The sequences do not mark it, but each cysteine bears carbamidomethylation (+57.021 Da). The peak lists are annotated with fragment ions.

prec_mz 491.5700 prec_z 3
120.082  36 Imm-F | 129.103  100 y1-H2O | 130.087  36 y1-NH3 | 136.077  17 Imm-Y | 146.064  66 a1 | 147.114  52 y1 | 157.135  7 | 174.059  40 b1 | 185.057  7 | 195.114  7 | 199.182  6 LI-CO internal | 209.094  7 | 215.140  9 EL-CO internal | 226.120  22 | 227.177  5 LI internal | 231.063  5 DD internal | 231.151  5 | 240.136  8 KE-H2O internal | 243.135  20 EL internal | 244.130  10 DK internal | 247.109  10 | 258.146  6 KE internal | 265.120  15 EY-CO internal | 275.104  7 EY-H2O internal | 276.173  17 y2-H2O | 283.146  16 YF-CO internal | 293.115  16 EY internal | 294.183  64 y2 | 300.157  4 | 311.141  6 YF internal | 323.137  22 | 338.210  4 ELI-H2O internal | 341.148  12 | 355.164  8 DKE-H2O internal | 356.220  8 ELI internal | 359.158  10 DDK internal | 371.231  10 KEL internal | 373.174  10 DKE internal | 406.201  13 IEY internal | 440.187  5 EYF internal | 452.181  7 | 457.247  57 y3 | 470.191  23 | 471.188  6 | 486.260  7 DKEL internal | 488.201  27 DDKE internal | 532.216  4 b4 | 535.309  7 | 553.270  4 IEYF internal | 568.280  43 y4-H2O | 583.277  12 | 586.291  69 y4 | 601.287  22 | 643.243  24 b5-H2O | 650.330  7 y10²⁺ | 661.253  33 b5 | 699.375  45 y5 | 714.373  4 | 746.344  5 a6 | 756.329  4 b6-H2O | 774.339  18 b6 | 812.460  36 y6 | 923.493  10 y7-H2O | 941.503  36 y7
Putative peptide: [+42.0106]-MDDKELIEYFK
Certainty: probable, 90%
Chemical formula: C67H101N13O22S; Matched intensity: 85%; Cleavages seen: 8 of 10; Order not shown by the fragments: D2-K4

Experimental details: The sample was sourced from Homo sapiens. Enzyme used for proteolysis: trypsin. The peptide ions were fragmented by HCD.